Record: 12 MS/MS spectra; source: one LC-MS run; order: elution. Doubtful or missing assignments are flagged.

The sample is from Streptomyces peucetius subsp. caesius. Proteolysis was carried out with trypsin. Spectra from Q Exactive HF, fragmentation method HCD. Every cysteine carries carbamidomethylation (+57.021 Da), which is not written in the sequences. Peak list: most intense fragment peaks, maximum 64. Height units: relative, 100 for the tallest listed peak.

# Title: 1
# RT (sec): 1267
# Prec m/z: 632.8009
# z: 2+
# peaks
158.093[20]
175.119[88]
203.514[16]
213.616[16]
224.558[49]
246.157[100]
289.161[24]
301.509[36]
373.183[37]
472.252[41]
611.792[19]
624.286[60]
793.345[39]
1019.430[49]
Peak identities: 175.119: y1, 246.157: y2, 472.252: y4, 373.183: b3, 793.345: b7, 1019.430: b9, 158.093: y1-NH3, 624.286: prec-NH3++
Proposed sequence: RTDFGSEPEAR
Confidence: highly likely
PTMs: none
Theoretical neutral mass: 1263.5844 Da
Organism: Streptomyces peucetius
Measured neutral mass: 1263.587 Da

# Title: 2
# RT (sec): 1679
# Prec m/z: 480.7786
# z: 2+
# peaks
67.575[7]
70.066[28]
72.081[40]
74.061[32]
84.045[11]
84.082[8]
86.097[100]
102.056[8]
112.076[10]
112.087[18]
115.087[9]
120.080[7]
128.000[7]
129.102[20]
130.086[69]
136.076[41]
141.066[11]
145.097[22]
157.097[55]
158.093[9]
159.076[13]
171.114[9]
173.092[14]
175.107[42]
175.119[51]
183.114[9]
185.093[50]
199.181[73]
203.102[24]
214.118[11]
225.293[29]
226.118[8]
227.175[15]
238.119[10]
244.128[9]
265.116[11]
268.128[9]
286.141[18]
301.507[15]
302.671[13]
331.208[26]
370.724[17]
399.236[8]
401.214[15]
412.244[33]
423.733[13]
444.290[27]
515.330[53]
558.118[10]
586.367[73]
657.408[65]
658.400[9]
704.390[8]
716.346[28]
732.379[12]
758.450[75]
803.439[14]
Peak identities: 175.119: y1, 331.208: y3, 444.290: y4, 515.330: y5, 586.367: y6, 657.408: y7, 758.450: y8, 203.102: b2, 158.093: y1-NH3, 370.724: y8-H2O++, 185.093: b2-H2O, 286.141: b3-H2O, 74.061: a1, 175.107: a2, 129.102: int. GV-CO, 145.097: int. TA-CO, 157.097: int. GV, 171.114: int. LG, 173.092: int. TA, 214.118: int. AAA, 226.118: int. TAA-H2O, 244.128: int. TAA, 72.081: Imm-V, 86.097: Imm-L/I, 112.087: Imm-R-NH3
Proposed sequence: TTTAAALGVR
Confidence: almost certain
PTMs: none
Theoretical neutral mass: 959.5400 Da
Organism: Streptomyces peucetius
Measured neutral mass: 959.543 Da

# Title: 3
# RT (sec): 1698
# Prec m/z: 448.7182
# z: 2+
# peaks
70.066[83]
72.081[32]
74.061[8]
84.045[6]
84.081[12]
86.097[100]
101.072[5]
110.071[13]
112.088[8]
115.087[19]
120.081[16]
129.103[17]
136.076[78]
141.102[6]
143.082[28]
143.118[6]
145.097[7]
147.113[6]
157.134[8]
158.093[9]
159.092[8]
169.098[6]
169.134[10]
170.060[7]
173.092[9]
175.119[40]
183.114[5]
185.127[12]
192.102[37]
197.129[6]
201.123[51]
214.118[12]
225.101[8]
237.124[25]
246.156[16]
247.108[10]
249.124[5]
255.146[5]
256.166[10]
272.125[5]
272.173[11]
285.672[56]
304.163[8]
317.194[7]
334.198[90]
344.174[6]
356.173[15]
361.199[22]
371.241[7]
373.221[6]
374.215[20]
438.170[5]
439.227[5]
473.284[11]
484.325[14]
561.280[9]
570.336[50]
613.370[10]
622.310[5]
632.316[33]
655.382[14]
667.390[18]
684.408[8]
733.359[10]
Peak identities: 175.119: y1, 361.199: y2, 561.280: y4, 632.316: y5, 733.359: y6, 158.093: y1-NH3, 344.174: y2-NH3, 247.108: b2-H2O, 237.124: a2, 272.125: int. AAE, 74.061: Imm-T, 84.045: Imm-E-H2O, 112.088: Imm-R-NH3, 136.076: Imm-Y, 159.092: Imm-W
Proposed sequence: YTAAEWR
Confidence: almost certain
PTMs: none
Theoretical neutral mass: 895.4188 Da
Measured neutral mass: 895.422 Da

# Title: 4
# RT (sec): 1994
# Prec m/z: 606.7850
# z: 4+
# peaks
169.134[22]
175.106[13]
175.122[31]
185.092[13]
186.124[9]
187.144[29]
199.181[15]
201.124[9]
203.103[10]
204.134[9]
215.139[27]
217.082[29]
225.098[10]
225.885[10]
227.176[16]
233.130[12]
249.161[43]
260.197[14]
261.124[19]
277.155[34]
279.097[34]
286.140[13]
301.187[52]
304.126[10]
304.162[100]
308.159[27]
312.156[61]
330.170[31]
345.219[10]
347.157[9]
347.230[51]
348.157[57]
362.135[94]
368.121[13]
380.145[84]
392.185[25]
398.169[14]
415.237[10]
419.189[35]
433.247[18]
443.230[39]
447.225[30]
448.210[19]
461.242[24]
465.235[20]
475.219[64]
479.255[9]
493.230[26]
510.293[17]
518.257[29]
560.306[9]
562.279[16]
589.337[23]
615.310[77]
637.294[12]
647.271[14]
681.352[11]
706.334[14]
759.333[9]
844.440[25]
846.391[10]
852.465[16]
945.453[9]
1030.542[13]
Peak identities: 175.122: y1, 304.162: y2, 419.189: y3, 518.257: y4, 615.310: y5, 308.159: y5++, 203.103: b2, 706.334: b12++, 185.092: b2-H2O, 286.140: b3-H2O, 175.106: a2, 312.156: int. DPV, 368.121: int. HDD, 398.169: int. DPAN
Proposed sequence: TTTYEHIVVHDDPANDPVDER via the M+1 peak
Confidence: more likely than not
Next best: TTTYEHIVVHDDPADDPVDER (less likely)
The fragments do not clearly separate these candidates.
Measured neutral mass: 2423.111 Da (M+1 peak)

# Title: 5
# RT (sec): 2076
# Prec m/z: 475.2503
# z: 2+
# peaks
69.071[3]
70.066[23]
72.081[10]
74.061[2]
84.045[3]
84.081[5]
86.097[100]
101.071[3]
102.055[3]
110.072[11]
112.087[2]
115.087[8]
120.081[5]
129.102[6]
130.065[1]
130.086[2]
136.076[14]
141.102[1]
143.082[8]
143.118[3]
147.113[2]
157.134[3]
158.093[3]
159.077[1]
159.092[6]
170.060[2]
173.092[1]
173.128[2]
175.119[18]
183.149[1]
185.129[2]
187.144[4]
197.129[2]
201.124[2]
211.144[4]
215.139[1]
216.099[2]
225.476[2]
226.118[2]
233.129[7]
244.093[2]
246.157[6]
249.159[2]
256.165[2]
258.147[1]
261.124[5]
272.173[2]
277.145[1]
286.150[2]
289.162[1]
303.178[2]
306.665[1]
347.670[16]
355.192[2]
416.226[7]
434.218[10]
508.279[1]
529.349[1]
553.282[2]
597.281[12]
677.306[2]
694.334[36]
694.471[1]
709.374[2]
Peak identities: 175.119: y1, 303.178: y2, 434.218: y3, 597.281: y4, 694.334: y5, 347.670: y5++, 143.082: b2, 256.165: b3, 158.093: y1-NH3, 286.150: y2-NH3, 677.306: y5-NH3, 115.087: a2, 157.134: int. AI-CO, 183.149: int. IP-CO, 185.129: int. AI, 211.144: int. IP, 233.129: int. PY-CO, 261.124: int. PY, 70.066: Imm-P, 84.045: Imm-Q-NH3, 86.097: Imm-L/I, 101.071: Imm-Q, 112.087: Imm-R-NH3, 136.076: Imm-Y
Proposed sequence: AAIPYMQR
Confidence: almost certain
PTMs: none
Theoretical neutral mass: 948.4851 Da
Organism: Streptomyces peucetius
Measured neutral mass: 948.486 Da

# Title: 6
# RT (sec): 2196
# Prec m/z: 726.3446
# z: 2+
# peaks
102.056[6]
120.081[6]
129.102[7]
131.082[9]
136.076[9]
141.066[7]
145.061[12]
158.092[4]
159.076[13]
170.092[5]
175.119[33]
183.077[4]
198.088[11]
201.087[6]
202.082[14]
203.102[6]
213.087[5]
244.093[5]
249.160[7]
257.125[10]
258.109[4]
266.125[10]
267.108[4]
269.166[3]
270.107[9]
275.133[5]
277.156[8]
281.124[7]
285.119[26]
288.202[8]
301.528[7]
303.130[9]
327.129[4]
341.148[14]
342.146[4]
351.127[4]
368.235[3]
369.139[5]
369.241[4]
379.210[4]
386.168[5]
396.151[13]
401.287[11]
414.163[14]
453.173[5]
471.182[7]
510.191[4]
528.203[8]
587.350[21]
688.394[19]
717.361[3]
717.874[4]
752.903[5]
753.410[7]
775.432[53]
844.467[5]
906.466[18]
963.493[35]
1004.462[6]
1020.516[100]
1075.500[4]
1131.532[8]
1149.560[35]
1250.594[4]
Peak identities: 175.119: y1, 288.202: y2, 401.287: y3, 587.350: y5, 688.394: y6, 775.432: y7, 906.466: y8, 963.493: y9, 1020.516: y10, 1149.560: y11, 1250.594: y12, 145.061: b2, 202.082: b3, 303.130: b4, 158.092: y1-NH3, 379.210: y7-H2O++, 285.119: b4-H2O, 414.163: b5-H2O, 471.182: b6-H2O, 528.203: b7-H2O, 275.133: a4, 131.082: int. GT-CO, 141.066: int. GT-H2O, 159.076: int. GT, 244.093: int. EGG, 102.056: Imm-E
Proposed sequence: SGGTEGGMSTGELLR
Confidence: almost certain
PTMs: none
Theoretical neutral mass: 1450.6722 Da
Measured neutral mass: 1450.675 Da

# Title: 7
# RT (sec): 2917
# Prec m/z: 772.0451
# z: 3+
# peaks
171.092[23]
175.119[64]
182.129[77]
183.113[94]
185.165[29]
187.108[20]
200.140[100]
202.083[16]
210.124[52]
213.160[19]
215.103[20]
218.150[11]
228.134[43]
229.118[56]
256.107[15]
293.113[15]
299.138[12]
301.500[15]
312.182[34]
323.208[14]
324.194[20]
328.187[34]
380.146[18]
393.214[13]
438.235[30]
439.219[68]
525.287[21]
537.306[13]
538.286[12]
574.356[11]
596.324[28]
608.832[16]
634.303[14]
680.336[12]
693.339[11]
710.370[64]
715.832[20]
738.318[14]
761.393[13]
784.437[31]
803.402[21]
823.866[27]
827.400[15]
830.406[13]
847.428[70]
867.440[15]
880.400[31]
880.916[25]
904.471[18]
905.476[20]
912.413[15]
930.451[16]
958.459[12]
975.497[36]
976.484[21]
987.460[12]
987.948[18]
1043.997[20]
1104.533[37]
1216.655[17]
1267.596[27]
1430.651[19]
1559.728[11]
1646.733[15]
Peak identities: 175.119: y1, 312.182: y2, 525.287: y4, 596.324: y5, 710.370: y6, 847.428: y7, 975.497: y8, 1104.533: y9, 1267.596: y10, 634.303: y10++, 1430.651: y11, 715.832: y11++, 1559.728: y12, 1646.733: y13, 823.866: y13++, 880.400: y14++, 987.460: y16++, 1043.997: y17++, 228.134: b2, 693.339: y6-NH3, 830.406: y7-NH3, 958.459: y8-NH3, 210.124: b2-H2O, 323.208: b3-H2O, 324.194: b3-NH3, 438.235: b4-H2O, 439.219: b4-NH3, 537.306: b5-H2O, 538.286: b5-NH3, 867.440: b8-NH3, 200.140: a2, 185.165: int. VI-CO, 187.108: int. DV-CO, 213.160: int. VI, 215.103: int. DV, 229.118: int. ID, 293.113: int. EY, 328.187: int. VID, 380.146: int. SEY
Proposed sequence: QVIDVLSEYYEQHNANVHR
Confidence: almost certain
PTMs: none
Theoretical neutral mass: 2313.1138 Da
Measured neutral mass: 2313.113 Da

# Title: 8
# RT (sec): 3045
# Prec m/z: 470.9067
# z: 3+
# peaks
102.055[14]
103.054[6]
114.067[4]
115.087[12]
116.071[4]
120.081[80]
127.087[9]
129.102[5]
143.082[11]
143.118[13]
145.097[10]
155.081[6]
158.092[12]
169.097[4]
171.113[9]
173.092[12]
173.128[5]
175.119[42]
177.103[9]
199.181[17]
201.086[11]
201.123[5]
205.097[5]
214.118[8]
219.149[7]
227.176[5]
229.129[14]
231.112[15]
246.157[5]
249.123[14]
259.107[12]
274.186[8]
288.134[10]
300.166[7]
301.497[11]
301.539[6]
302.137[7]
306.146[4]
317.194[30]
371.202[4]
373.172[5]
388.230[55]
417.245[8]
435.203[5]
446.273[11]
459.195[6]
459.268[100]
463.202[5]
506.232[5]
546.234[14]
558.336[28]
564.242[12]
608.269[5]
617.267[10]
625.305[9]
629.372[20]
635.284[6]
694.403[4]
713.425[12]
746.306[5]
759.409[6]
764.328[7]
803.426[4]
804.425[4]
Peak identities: 175.119: y1, 246.157: y2, 317.194: y3, 388.230: y4, 459.268: y5, 558.336: y6, 629.372: y7, 158.092: y1-NH3, 229.129: y2-NH3, 300.166: y3-NH3, 371.202: y4-NH3, 259.107: b2-H2O, 463.202: b4-H2O, 564.242: b5-H2O, 635.284: b6-H2O, 764.328: b7-H2O, 102.055: a1, 249.123: a2, 306.146: a3, 115.087: int. AA-CO, 143.082: int. AA, 143.118: int. AV-CO, 145.097: int. TA-CO, 155.081: int. TA-H2O, 171.113: int. AV, 173.092: int. TA, 177.103: int. FG-CO, 201.086: int. AE, 205.097: int. FG, 214.118: int. AAA, 302.137: int. TAE, 373.172: int. TAEA, 120.081: Imm-F
Proposed sequence: EFGFTAEAVAAAAR
Confidence: almost certain
PTMs: none
Theoretical neutral mass: 1409.6939 Da
Organism: Streptomyces peucetius
Measured neutral mass: 1409.698 Da

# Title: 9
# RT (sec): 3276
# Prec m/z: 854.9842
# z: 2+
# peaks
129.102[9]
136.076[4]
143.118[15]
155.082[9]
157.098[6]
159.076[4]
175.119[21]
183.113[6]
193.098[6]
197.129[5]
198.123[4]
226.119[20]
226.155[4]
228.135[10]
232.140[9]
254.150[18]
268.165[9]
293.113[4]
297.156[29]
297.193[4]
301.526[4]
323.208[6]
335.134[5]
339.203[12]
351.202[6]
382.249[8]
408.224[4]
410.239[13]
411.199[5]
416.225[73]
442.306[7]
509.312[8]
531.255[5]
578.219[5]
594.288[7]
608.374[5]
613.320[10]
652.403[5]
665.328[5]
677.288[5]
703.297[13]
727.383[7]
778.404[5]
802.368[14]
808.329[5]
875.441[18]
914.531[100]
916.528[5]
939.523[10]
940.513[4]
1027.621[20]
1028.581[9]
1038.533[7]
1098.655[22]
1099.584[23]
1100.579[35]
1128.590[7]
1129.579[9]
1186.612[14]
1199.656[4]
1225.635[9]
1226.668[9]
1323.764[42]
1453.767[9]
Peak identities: 175.119: y1, 914.531: y8, 1027.621: y9, 1098.655: y10, 1323.764: y12, 159.076: b2, 254.150: b3-H2O, 594.288: b6-NH3, 665.328: b7-NH3, 778.404: b8-NH3, 297.156: int. PQA, 410.239: int. PQAI, 411.199: int. NPQA
Proposed sequence: GTLNPQAIPTTIVLDR
Confidence: highly likely
PTMs: none
Theoretical neutral mass: 1707.9519 Da
Organism: Streptomyces peucetius
Measured neutral mass: 1707.954 Da

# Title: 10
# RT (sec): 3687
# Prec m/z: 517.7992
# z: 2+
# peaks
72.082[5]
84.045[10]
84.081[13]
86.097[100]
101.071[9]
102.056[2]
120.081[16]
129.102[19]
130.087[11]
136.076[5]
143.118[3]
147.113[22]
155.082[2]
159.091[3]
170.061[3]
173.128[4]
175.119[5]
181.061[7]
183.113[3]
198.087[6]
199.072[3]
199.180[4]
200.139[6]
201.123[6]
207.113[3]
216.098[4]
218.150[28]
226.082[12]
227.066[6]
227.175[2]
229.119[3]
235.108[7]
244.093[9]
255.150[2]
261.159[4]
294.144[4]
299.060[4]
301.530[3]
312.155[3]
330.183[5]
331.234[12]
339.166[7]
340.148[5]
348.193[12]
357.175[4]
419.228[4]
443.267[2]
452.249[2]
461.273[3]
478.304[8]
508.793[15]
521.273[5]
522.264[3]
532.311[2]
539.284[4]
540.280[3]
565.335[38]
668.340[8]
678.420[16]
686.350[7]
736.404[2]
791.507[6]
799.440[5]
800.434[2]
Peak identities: 147.113: y1, 218.150: y2, 331.234: y3, 478.304: y4, 565.335: y5, 678.420: y6, 791.507: y7, 244.093: b2, 357.175: b3, 129.102: y1-H2O, 130.087: y1-NH3, 200.139: y2-H2O, 201.123: y2-NH3, 461.273: y4-NH3, 226.082: b2-H2O, 227.066: b2-NH3, 339.166: b3-H2O, 340.148: b3-NH3, 452.249: b4-H2O, 539.284: b5-H2O, 686.350: b6-H2O, 799.440: b7-H2O, 101.071: a1, 216.098: a2, 508.793: prec-H2O++, 199.180: int. LL-CO, 207.113: int. SF-CO, 227.175: int. LL, 229.119: int. DL, 235.108: int. SF, 261.159: int. FL, 330.183: int. LSF-H2O, 348.193: int. LSF, 419.228: int. SFLA, 84.045: Imm-Q-NH3, 84.081: Imm-K-NH3, 86.097: Imm-L/I, 120.081: Imm-F
Proposed sequence: QDLLSFLAK
Confidence: almost certain
PTMs: none
Theoretical neutral mass: 1033.5808 Da
Organism: Streptomyces peucetius
Measured neutral mass: 1033.584 Da

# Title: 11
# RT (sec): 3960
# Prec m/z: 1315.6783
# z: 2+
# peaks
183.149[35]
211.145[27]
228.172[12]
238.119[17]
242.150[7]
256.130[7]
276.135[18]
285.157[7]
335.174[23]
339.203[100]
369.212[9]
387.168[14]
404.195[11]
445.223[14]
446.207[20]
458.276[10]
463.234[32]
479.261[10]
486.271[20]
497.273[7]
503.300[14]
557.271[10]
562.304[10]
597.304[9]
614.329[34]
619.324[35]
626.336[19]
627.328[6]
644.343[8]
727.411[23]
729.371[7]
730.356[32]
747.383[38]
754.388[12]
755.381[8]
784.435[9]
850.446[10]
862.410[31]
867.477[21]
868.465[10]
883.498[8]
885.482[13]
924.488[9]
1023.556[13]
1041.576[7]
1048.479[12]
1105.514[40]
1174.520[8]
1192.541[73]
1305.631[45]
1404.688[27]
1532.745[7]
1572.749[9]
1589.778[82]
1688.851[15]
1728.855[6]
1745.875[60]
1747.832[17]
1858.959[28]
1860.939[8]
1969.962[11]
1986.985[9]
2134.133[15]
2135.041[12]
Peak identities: 335.174: y3, 463.234: y4, 562.304: y5, 619.324: y6, 747.383: y7, 862.410: y8, 1048.479: y9, 1105.514: y10, 1192.541: y11, 1305.631: y12, 1404.688: y13, 1532.745: y14, 1589.778: y15, 1688.851: y16, 1745.875: y17, 1858.959: y18, 1986.985: y19, 256.130: b3, 369.212: b4, 497.273: b5, 644.343: b6, 885.482: b8, 1041.576: b10, 445.223: y4-H2O, 446.207: y4-NH3, 730.356: y7-NH3, 1174.520: y11-H2O, 1572.749: y15-NH3, 1728.855: y17-NH3, 1969.962: y19-NH3, 238.119: b3-H2O, 479.261: b5-H2O, 626.336: b6-H2O, 754.388: b7-H2O, 755.381: b7-NH3, 867.477: b8-H2O, 868.465: b8-NH3, 924.488: b9-H2O, 1023.556: b10-H2O, 183.149: int. PL-CO, 211.145: int. PL, 242.150: int. LQ, 276.135: int. QF, 285.157: int. VGQ, 339.203: int. PLQ, 404.195: int. QFQ, 486.271: int. PLQF, 614.329: int. PLQFQ, 727.411: int. PLQFQL
Proposed sequence: GTPLQFQLGVGQVISGWDQGVQGMK
Confidence: almost certain
PTMs: none
Theoretical neutral mass: 2629.3323 Da
Measured neutral mass: 2629.342 Da

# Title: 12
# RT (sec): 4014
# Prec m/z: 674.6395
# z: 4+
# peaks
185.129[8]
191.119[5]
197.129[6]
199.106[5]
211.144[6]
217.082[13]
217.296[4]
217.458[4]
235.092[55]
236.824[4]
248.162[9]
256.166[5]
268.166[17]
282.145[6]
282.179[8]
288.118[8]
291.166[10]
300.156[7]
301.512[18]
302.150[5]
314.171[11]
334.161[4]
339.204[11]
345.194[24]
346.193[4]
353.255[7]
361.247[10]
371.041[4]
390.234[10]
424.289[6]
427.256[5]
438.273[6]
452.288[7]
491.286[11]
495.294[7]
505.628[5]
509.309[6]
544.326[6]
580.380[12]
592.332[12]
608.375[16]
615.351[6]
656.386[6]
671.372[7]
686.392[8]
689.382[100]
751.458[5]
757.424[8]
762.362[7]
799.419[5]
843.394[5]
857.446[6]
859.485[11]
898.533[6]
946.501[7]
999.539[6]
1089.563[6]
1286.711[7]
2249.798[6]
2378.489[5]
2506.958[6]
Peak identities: 291.166: y3, 390.234: y4, 491.286: y5, 592.332: y6, 689.382: y7, 345.194: y7++, 859.485: y9, 1089.563: y11, 268.166: b3, 452.288: b5, 509.309: b6, 608.375: b7, 671.372: y7-H2O, 424.289: a5, 580.380: a7, 282.145: int. EGI-H2O, 282.179: int. PLA, 288.118: int. TEG, 300.156: int. EGI, 339.204: int. GPLA, 438.273: int. PLAGV
Proposed sequence: LGPLAGVPLALKDIFTTEGIPTTVGSK
Confidence: highly likely
PTMs: none
Theoretical neutral mass: 2694.5208 Da
Measured neutral mass: 2694.529 Da